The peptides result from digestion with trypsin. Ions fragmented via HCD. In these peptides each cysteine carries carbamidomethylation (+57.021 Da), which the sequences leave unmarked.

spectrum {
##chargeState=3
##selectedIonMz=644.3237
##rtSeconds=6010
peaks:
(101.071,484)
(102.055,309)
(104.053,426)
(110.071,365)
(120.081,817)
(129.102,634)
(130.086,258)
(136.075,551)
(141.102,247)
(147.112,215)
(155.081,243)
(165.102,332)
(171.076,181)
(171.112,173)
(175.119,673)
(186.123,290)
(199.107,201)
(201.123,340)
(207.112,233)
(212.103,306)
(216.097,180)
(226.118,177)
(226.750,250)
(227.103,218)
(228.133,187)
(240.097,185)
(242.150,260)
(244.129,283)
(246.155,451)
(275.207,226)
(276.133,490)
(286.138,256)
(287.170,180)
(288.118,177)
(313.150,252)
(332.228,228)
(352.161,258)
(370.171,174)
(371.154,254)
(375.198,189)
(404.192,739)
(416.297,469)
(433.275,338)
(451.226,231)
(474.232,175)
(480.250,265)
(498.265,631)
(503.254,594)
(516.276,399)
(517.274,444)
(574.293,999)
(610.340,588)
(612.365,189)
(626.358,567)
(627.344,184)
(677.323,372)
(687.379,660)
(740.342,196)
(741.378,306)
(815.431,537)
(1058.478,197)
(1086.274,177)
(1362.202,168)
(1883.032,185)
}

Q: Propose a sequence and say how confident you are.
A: {"FQQIPASDTQQLAQEAR": "almost certain"}

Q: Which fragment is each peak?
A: 175.119 = y1, 246.155 = y2, 375.198 = y3, 503.254 = y4, 574.293 = y5, 687.379 = y6, 815.431 = y7, 276.133 = b2, 404.192 = b3, 517.274 = b4, 371.154 = int(PASD), 101.071 = imm Q, 102.055 = imm E, 120.081 = imm F

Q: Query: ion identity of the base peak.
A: You are looking at y5 at m/z 574.293, which corresponds to the last 5 residues (AQEAR), charge 1+.

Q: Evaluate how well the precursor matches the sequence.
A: The calculated value is m/z 644.3254, and the resulting error is -2.7 ppm.

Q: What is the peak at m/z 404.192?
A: For m/z 404.192, the assignment is b3: the first 3 residues (FQQ), charge 1+.